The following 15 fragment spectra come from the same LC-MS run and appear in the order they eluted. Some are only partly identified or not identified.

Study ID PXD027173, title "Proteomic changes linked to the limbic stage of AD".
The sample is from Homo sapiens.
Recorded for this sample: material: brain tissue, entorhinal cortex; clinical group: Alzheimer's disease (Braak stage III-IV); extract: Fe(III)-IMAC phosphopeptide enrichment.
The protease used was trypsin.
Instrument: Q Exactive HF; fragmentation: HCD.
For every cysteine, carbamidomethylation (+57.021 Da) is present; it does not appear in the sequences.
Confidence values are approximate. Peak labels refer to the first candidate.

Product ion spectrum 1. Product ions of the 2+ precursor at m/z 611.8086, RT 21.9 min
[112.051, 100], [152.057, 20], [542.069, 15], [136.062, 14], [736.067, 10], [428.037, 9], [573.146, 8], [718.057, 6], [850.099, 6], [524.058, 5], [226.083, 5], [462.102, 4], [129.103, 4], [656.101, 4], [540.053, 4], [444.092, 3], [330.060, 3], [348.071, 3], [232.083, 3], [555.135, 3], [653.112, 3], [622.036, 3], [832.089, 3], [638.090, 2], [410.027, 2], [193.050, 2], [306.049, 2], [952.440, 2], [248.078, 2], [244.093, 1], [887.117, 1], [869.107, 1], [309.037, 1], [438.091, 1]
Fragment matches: 129.103: y1-18 | 952.440: y8
Sequence: AAKPTTT[Phospho]PEVK
Estimated confidence: 40%
Other possibilities: AAKPTT[Phospho]TPEVK, 10%; AAKPT[Phospho]TTPEVK, 5%
Same sequence; the site is what is uncertain.

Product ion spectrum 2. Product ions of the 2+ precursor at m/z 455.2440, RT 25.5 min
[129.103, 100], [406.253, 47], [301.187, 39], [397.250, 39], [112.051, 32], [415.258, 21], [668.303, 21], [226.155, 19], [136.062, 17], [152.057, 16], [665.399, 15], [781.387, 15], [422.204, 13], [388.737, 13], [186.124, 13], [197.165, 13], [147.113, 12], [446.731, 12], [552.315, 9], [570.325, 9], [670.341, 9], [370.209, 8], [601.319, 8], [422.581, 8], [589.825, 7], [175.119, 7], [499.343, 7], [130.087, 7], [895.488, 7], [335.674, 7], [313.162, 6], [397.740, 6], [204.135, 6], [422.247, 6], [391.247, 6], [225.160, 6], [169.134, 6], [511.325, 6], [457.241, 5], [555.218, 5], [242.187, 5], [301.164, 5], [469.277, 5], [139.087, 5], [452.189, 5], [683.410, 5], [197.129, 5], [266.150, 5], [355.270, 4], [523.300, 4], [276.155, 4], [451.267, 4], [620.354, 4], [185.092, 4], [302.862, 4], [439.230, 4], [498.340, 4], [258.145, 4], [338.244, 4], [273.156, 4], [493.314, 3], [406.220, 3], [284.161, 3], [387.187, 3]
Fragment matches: 129.103: y1-18 | 130.087: y1-17 | 147.113: y1 | 186.124: y2-18 | 204.135: y2 | 225.160: b2-17 | 242.187: b2 | 284.161: y3-17 | 301.187: y3 | 338.244: b3-17 | 355.270: b3 | 370.209: y4-98 | 406.253: parent-98^2 | 446.731: parent-17^2 | 457.241: y5-98 | 511.325: b5-98 | 555.218: y5 | 570.325: y6-98 | 665.399: b7-98 | 668.303: y6 | 683.410: y7-98 | 781.387: y7
Sequence: KLLSS[Phospho]PGK
Estimated confidence: 90%
Other possibilities: KLLS[Phospho]SPGK, 10%
Same sequence; the site is what is uncertain.
Calculated monoisotopic mass: 908.4732 Da | Explained intensity: 49% | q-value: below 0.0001

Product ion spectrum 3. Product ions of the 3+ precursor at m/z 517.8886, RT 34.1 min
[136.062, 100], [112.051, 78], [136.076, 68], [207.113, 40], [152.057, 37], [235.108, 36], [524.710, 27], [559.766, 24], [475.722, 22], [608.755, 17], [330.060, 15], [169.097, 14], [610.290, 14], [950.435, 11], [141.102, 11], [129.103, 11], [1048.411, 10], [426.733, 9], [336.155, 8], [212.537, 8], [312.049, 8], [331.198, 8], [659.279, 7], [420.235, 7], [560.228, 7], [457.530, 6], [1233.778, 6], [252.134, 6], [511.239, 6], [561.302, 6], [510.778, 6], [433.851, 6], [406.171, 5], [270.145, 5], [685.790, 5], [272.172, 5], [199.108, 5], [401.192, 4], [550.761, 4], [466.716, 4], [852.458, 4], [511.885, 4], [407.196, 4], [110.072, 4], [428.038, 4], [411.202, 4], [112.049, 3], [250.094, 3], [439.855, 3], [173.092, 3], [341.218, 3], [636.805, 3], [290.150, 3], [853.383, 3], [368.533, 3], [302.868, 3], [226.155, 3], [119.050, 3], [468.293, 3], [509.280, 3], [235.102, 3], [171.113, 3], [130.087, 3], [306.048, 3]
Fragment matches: 129.103: y1-18 | 130.087: y1-17 | 136.076: immonium Y | 141.102: PA-28 internal | 169.097: PA internal | 171.113: TP-28 internal | 173.092: AT internal | 199.108: TP internal | 207.113: a2 | 235.108: b2 | 252.134: ATP-18 internal | 270.145: ATP internal | 331.198: y3 | 336.155: b3 | 406.171: y11^3 | 439.855: y12^3 | 475.722: y9-98^2 | 511.239: y10-98^2 | 511.885: parent-18^3 | 524.710: y9^2 | 559.766: y11-98^2 | 560.228: y10^2 | 608.755: y11^2 | 610.290: y12-98^2 | 659.279: y12^2 | 685.790: y13-18^2 | 853.383: y8-98 | 950.435: y9-98 | 1048.411: y9
Sequence: YATPAPSAKS[Phospho]S[Phospho]PSK
Estimated confidence: 55%
Other possibilities: YATPAPS[Phospho]AKSS[Phospho]PSK, 25%; YATPAPS[Phospho]AKS[Phospho]SPSK, 10%
Same sequence; the site is what is uncertain.

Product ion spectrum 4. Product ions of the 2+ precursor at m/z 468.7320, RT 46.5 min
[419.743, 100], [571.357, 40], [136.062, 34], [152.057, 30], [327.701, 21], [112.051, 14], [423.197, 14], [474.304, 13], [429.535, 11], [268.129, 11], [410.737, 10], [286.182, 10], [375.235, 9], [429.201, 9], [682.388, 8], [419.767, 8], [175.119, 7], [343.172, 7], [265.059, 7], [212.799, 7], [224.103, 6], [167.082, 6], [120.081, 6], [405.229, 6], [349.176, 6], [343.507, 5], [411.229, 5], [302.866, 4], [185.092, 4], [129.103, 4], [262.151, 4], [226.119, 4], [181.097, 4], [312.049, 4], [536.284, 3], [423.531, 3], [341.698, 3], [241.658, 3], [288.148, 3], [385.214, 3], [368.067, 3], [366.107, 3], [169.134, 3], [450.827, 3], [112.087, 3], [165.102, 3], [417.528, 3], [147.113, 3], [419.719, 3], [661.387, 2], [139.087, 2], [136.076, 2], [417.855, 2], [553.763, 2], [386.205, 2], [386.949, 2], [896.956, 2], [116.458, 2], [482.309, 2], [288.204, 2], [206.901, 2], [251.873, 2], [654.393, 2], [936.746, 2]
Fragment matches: 112.087: immonium R-17 | 167.082: b2-98 | 175.119: y1 | 262.151: y2 | 265.059: b2 | 268.129: b3-98 | 286.182: y5^2 | 327.701: y6-18^2 | 366.107: b3 | 375.235: y3 | 419.743: parent-98^2 | 474.304: y4 | 571.357: y5 | 654.393: y6-18
Sequence: S[Phospho]PTPVLSR
Estimated confidence: 60%
Other possibilities: SPT[Phospho]PVLSR, 35%
Same sequence; the site is what is uncertain.

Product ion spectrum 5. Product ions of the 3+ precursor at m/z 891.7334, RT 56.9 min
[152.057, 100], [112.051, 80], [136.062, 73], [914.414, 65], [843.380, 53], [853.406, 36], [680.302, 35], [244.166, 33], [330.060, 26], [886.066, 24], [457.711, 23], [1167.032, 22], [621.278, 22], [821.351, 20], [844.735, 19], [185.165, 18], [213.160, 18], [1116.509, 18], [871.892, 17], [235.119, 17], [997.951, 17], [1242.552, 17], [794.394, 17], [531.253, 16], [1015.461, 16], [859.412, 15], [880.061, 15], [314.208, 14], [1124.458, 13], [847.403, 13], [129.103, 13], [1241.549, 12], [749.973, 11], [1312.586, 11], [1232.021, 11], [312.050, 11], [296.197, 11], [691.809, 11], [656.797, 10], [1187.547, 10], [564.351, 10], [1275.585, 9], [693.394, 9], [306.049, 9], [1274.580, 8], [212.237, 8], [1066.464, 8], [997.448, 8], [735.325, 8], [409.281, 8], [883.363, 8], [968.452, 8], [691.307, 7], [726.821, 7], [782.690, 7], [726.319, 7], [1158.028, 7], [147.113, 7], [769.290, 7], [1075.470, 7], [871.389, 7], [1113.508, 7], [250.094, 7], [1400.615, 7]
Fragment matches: 129.103: y1-18 | 147.113: y1 | 185.165: a2 | 213.160: b2 | 244.166: y2 | 296.197: b3-18 | 314.208: b3 | 409.281: b4-18 | 457.711: y8^2 | 564.351: b5 | 621.278: b11^2 | 656.797: b12^2 | 680.302: y6 | 691.307: b13-18^2 | 691.809: b13-18^2+i | 693.394: b6 | 871.389: b17-18^2 | 886.066: parent-17^3 | 914.414: y8 | 968.452: b8 | 997.448: b19^2 | 997.951: b19^2+i | 1015.461: y9 | 1116.509: y10 | 1187.547: y11 | 1241.549: b11 | 1242.552: b11+i | 1274.580: y12 | 1275.585: y12+i | 1312.586: b12
Sequence: IVTIHECDSGEASSATTPHPATS[Phospho]PK
Estimated confidence: 85%
Other possibilities: IVTIHECDSGEASSATTPHPAT[Phospho]SPK, 15%
Same sequence; the site is what is uncertain.
Calculated monoisotopic mass: 2672.1789 Da | Explained intensity: 41%

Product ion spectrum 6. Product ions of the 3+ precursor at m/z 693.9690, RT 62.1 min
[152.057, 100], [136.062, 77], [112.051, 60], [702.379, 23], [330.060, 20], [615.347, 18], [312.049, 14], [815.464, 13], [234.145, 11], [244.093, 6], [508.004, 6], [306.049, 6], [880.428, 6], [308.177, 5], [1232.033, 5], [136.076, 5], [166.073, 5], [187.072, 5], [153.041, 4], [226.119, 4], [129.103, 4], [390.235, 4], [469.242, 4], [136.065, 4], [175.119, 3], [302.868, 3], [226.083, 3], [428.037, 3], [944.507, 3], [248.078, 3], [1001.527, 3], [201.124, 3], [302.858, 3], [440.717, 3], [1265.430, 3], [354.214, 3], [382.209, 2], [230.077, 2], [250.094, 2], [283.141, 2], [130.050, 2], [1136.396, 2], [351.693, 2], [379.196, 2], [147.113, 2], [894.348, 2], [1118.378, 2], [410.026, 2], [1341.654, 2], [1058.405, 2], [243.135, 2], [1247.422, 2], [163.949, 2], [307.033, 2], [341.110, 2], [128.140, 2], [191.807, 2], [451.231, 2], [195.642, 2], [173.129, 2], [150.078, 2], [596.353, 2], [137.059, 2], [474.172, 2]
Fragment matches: 129.103: y1-18 | 147.113: y1 | 226.119: b2 | 234.145: y2 | 308.177: y6^2 | 351.693: y7^2 | 390.235: y4 | 615.347: y6 | 702.379: y7 | 815.464: y8 | 944.507: y9 | 1001.527: y10 | 1118.378: b12-18 | 1136.396: b12 | 1247.422: b13-18 | 1265.430: b13
Sequence: QPSS[Phospho]PSGEGDGGELSPQGVSK
Estimated confidence: 55%
Other possibilities: QPS[Phospho]SPSGEGDGGELSPQGVSK, 20%; QPSSPS[Phospho]GEGDGGELSPQGVSK, 10%
Same sequence; the site is what is uncertain.

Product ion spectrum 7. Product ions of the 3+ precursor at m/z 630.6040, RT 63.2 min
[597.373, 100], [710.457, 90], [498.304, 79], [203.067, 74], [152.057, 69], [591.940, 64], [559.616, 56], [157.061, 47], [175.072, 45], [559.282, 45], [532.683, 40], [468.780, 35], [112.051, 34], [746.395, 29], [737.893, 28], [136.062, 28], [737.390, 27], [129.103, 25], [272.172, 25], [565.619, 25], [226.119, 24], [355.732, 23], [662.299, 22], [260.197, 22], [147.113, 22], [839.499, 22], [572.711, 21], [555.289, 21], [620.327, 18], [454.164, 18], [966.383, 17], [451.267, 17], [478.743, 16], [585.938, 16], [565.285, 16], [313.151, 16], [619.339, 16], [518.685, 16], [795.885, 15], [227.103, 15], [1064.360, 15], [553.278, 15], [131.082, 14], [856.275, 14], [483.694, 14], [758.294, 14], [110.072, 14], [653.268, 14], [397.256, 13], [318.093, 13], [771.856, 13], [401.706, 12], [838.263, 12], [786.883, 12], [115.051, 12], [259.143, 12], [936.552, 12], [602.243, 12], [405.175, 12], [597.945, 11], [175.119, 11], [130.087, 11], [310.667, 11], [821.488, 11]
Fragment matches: 110.072: immonium H | 129.103: y1-18 | 130.087: y1-17 | 147.113: y1 | 175.072: a2 | 203.067: b2 | 260.197: y2 | 318.093: b3 | 355.732: y6^2 | 397.256: y3 | 451.267: LVTH internal | 468.780: y8^2 | 498.304: y4 | 597.373: y5 | 597.945: parent-98^3 | 602.243: b6-98 | 710.457: y6 | 821.488: y7-18 | 839.499: y7 | 856.275: b8-98 | 936.552: y8
Sequence: SDDSKS[Phospho]SS[Phospho]PELVTHLK
Estimated confidence: 30%
Other possibilities: SDDSKSS[Phospho]S[Phospho]PELVTHLK, 20%; SDDS[Phospho]KSSS[Phospho]PELVTHLK, 20%; SDDSKS[Phospho]S[Phospho]SPELVTHLK, 15%
Same sequence; the site is what is uncertain.

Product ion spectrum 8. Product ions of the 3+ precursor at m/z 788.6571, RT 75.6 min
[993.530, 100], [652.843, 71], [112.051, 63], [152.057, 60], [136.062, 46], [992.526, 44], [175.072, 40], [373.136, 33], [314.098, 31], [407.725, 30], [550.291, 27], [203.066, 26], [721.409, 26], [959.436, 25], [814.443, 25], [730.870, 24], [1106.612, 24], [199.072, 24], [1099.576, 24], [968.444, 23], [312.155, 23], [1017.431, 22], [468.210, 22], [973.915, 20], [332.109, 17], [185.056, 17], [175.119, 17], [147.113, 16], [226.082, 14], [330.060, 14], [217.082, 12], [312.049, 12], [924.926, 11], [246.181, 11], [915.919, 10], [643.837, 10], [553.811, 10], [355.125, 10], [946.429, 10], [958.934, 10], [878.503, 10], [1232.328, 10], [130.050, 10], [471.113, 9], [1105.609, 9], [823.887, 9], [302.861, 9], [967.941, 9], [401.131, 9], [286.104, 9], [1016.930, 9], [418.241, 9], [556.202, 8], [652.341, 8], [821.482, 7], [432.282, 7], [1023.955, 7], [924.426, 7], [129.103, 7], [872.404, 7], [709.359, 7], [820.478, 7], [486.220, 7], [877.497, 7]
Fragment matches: 175.072: a2 | 175.119: y1 | 185.056: b2-18 | 203.066: b2 | 314.098: b3-18 | 332.109: b3 | 401.131: b4-18 | 407.725: y7^2 | 418.241: y3 | 550.291: y10^2 | 814.443: y7 | 823.887: y15-98^2 | 924.426: y17-98^2 | 924.926: y17-98^2+i | 967.941: y18-98^2 | 1016.930: y18^2 | 1099.576: y10
Sequence: DSESSNDDTS[Phospho]FPSTPEGIKDR
Estimated confidence: 65%
Other possibilities: DSESSNDDT[Phospho]SFPSTPEGIKDR, 25%
Same sequence; the site is what is uncertain.

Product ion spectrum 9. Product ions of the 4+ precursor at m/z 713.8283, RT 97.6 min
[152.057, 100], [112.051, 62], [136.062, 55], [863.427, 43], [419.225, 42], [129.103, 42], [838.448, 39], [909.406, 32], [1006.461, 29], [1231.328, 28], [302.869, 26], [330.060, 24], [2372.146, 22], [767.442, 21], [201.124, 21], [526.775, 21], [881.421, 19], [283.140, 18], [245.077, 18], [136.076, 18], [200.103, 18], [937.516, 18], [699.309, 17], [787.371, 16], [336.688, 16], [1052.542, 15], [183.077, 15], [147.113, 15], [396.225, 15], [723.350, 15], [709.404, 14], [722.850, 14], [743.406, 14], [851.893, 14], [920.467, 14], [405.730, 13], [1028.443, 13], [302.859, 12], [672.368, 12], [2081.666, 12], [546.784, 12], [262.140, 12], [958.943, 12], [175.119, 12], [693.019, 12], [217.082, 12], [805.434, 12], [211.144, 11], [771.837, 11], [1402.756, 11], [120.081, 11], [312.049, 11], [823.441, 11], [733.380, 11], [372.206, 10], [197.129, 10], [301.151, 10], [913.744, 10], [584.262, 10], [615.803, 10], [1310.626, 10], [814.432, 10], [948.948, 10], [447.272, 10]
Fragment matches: 129.103: y1-18 | 136.076: immonium Y | 147.113: y1 | 211.144: b2 | 336.688: y7-98^2 | 372.206: y8-98^2 | 419.225: y4 | 447.272: b4 | 526.775: b9^2 | 615.803: y12-98^2 | 672.368: y7-98 | 699.309: y6 | 709.404: b6 | 722.850: y14-98^2 | 723.350: y14-98^2+i | 743.406: y8-98 | 771.837: y14^2 | 787.371: y15-98^2 | 838.448: b7 | 851.893: y16-98^2 | 909.406: y17-98^2 | 913.744: y24^3 | 937.516: b8 | 948.948: b16^2 | 958.943: y18-98^2 | 1006.461: b17^2 | 1052.542: b9 | 1310.626: b11
Sequence: LPVHVYEVDEEVDKDEDAAS[Phospho]LGSQK
Estimated confidence: 99%
Calculated monoisotopic mass: 2851.2801 Da | Explained intensity: 40% | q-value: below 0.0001

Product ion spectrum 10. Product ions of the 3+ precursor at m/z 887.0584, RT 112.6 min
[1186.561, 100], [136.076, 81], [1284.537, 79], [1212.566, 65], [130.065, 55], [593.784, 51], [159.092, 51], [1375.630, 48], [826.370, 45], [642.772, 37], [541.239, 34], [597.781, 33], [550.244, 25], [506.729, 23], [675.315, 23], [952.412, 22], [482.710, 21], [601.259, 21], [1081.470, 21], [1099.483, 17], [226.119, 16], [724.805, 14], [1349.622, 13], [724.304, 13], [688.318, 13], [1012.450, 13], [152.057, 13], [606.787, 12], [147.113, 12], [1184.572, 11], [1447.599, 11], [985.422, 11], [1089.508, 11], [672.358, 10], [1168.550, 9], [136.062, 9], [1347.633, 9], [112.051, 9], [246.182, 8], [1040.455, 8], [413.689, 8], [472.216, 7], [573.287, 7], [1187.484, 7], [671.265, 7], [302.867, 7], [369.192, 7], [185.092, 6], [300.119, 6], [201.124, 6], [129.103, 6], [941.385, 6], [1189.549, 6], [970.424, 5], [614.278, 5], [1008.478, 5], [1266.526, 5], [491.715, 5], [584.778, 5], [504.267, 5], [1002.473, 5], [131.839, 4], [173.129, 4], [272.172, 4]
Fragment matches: 129.103: y1-18 | 136.076: immonium Y | 147.113: y1 | 159.092: immonium W | 173.129: SL-28 internal | 185.092: PS internal | 201.124: SL internal | 226.119: PQ internal | 246.182: y2 | 300.119: PSD internal | 413.689: b7^2 | 472.216: b4 | 504.267: y4 | 506.729: b8^2 | 541.239: b9-18^2 | 550.244: b9^2 | 573.287: y5-98 | 593.784: y11-98^2 | 597.781: b10-18^2 | 601.259: b5 | 606.787: b10^2 | 614.278: PSDSQV internal | 642.772: y11^2 | 671.265: y5 | 672.358: y6-98 | 675.315: y12-98^2 | 688.318: b11^2 | 724.304: y12^2 | 724.805: y12^2+i | 826.370: b7 | 985.422: y8 | 1002.473: y9-98 | 1012.450: b8 | 1081.470: b9-18 | 1089.508: y10-98 | 1099.483: b9 | 1184.572: a10 | 1186.561: y11-98 | 1187.484: y10 | 1212.566: b10 | 1266.526: y11-18 | 1284.537: y11 | 1347.633: a11 | 1349.622: y12-98 | 1375.630: b11 | 1447.599: y12
Sequence: ERADEPQWSLYPSDSQVS[Phospho]EEVK
Estimated confidence: 99%
Calculated monoisotopic mass: 2658.1487 Da | Explained intensity: 83%

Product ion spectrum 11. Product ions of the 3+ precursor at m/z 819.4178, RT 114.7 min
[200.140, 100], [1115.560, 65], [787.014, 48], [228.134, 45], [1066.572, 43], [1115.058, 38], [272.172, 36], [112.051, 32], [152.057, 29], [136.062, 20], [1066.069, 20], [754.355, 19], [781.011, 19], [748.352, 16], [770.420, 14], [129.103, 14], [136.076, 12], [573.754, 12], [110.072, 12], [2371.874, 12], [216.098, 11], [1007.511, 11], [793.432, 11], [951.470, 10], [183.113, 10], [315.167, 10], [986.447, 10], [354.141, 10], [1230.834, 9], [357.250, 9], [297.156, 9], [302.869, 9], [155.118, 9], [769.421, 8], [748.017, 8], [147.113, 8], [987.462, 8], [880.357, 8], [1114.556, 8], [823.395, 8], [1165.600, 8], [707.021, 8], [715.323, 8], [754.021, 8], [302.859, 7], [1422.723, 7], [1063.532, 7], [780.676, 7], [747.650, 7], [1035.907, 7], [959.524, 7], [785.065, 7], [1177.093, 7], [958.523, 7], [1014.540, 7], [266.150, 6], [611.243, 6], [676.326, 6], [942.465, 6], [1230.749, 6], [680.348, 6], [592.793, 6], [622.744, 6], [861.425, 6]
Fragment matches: 110.072: immonium H | 129.103: y1-18 | 136.076: immonium Y | 147.113: y1 | 200.140: a2 | 228.134: b2 | 297.156: b3-18 | 315.167: b3 | 357.250: y3 | 861.425: y7 | 942.465: y16-17^2 | 958.523: y17-98^2 | 1007.511: y17^2 | 1066.069: y19-98^2 | 1066.572: y19-98^2+i | 1115.058: y19^2 | 1115.560: y19^2+i
Sequence: NLSQIENVHGYVLQSHIS[Phospho]PLK
Estimated confidence: 65%
Other possibilities: NLSQIENVHGYVLQS[Phospho]HISPLK, 25%
Same sequence; the site is what is uncertain.

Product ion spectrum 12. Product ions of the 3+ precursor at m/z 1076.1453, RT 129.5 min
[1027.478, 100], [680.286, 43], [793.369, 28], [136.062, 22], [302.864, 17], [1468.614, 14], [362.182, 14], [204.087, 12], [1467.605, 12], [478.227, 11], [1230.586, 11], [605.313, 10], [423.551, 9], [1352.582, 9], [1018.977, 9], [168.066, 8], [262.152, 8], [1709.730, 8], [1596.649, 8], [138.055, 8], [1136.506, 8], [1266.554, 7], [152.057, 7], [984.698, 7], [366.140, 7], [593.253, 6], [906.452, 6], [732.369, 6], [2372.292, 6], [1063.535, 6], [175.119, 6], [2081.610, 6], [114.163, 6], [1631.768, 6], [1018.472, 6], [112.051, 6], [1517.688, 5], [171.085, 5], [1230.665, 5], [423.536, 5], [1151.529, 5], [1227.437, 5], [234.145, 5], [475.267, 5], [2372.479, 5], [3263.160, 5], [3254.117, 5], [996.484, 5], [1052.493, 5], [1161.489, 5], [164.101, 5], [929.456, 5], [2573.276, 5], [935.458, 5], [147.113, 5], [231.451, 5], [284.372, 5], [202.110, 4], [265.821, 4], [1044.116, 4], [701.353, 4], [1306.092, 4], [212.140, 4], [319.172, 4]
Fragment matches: 175.119: y1 | 262.152: y2 | 478.227: y4 | 593.253: y5 | 680.286: y6 | 793.369: y7 | 906.452: y8 | 1063.535: b11 | 1136.506: y10 | 1161.489: y21^2 | 1352.582: y12 | 1467.605: y13 | 1468.614: y13+i | 1517.688: b15 | 1596.649: y14 | 1709.730: y15
Sequence: RLSTSSVSSTGSS[Phospho]SLLEDSEDDLLSDSESR
Estimated confidence: 30%
Other possibilities: RLSTSSVSSTGS[Phospho]SSLLEDSEDDLLSDSESR, 25%; RLSTSSVSSTGSSS[Phospho]LLEDSEDDLLSDSESR, 15%
Same sequence; the site is what is uncertain.

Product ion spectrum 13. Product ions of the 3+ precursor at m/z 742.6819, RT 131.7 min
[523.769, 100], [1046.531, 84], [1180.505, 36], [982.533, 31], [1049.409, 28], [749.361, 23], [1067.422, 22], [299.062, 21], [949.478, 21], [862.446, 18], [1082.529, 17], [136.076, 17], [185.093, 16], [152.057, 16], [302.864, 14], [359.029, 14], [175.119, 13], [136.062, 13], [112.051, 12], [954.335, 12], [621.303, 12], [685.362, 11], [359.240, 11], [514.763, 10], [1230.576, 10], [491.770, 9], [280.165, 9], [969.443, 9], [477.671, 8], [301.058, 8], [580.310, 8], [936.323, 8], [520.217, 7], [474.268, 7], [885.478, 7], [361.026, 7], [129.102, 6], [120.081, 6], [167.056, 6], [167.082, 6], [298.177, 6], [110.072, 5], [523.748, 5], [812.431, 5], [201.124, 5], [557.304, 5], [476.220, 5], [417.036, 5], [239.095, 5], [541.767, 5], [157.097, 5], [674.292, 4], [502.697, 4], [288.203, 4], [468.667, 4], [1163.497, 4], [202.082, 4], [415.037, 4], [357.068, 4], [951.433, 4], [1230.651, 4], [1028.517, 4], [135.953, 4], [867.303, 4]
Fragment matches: 110.072: immonium H | 136.076: immonium Y | 157.097: PS-28 internal | 167.082: PS-18 internal | 175.119: y1 | 185.093: PS internal | 201.124: SL internal | 202.082: b2 | 280.165: LPS-18 internal | 288.203: y2 | 298.177: LPS internal | 359.240: y3 | 468.667: b8-18^2 | 474.268: y4 | 476.220: SLQM[Oxidation] internal | 477.671: b8^2 | 491.770: y9-64^2 | 514.763: y9-18^2 | 523.769: y9^2 | 541.767: b10-98^2 | 557.304: y5-64 | 580.310: y10^2 | 621.303: y5 | 685.362: y6-64 | 749.361: y6 | 862.446: y7 | 867.303: b7 | 885.478: y8-64 | 936.323: b8-18 | 949.478: y8 | 954.335: b8 | 969.443: b9-98 | 982.533: y9-64 | 1028.517: y9-18 | 1046.531: y9 | 1049.409: b9-18 | 1067.422: b9 | 1082.529: b10-98 | 1180.505: b10
Sequence: SNS[Phospho]PTHYSLLPSLQM[Oxidation]DALR
Estimated confidence: 85%
Other possibilities: SNSPT[Phospho]HYSLLPSLQM[Oxidation]DALR, 10%
Same sequence; the site is what is uncertain.
Calculated monoisotopic mass: 2225.0188 Da | Explained intensity: 76% | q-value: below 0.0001

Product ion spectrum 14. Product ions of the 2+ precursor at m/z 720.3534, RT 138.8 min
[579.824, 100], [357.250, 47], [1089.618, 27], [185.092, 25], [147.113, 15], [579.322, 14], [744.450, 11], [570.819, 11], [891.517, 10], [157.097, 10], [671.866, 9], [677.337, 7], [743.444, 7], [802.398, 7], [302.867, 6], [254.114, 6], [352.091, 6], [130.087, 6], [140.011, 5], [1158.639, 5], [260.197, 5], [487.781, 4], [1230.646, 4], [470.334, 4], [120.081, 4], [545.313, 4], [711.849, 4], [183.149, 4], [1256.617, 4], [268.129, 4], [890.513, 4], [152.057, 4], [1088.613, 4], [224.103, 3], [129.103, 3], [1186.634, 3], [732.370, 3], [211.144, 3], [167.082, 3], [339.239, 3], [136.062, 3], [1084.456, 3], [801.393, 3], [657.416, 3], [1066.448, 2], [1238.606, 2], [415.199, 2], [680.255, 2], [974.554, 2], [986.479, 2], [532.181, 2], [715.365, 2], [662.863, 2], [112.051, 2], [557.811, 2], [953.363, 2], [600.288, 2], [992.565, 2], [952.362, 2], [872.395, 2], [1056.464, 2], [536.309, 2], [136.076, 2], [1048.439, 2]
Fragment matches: 120.081: immonium F | 129.103: y1-18 | 130.087: y1-17 | 147.113: y1 | 157.097: a2 | 167.082: b2-18 | 185.092: b2 | 254.114: b3-98 | 260.197: y2 | 339.239: y3-18 | 352.091: b3 | 357.250: y3 | 470.334: y4 | 532.181: b5-18 | 579.322: y10-98^2 | 732.370: PTFSWL internal | 743.444: y6 | 872.395: b8-98 | 890.513: y7 | 952.362: b8-18 | 953.363: b8-18+i | 1088.613: y9
Sequence: SPS[Phospho]PTFSWLPLK
Estimated confidence: 99%
Calculated monoisotopic mass: 1438.6898 Da | Explained intensity: 38% | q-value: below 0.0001

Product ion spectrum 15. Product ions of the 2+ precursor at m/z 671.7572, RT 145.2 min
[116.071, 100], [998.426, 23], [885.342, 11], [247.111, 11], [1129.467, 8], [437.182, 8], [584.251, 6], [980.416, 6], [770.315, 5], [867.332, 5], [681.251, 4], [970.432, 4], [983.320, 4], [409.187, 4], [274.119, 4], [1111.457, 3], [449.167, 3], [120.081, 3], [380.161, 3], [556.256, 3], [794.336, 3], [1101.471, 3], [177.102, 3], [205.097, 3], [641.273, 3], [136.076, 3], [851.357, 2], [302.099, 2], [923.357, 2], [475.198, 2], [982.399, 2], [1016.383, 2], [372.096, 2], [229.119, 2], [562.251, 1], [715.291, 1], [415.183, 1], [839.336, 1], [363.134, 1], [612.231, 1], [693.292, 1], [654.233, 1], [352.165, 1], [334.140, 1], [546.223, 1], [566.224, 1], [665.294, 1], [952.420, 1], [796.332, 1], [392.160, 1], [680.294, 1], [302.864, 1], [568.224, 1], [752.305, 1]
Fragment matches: 116.071: y1 | 120.081: immonium F | 136.076: immonium Y | 177.102: a2 | 205.097: b2 | 229.119: DL internal | 247.111: y2 | 274.119: b3-98 | 302.099: GED internal | 334.140: FGE internal | 372.096: b3 | 415.183: GEDL internal | 437.182: b4-98 | 449.167: FGED internal | 584.251: b5-98 | 641.273: b6-98 | 770.315: b7-98 | 885.342: b8-98 | 983.320: b8 | 998.426: b9-98 | 1129.467: b10-98
Sequence: GFS[Phospho]YFGEDLMP
Estimated confidence: 99%
Calculated monoisotopic mass: 1341.4989 Da | Explained intensity: 74% | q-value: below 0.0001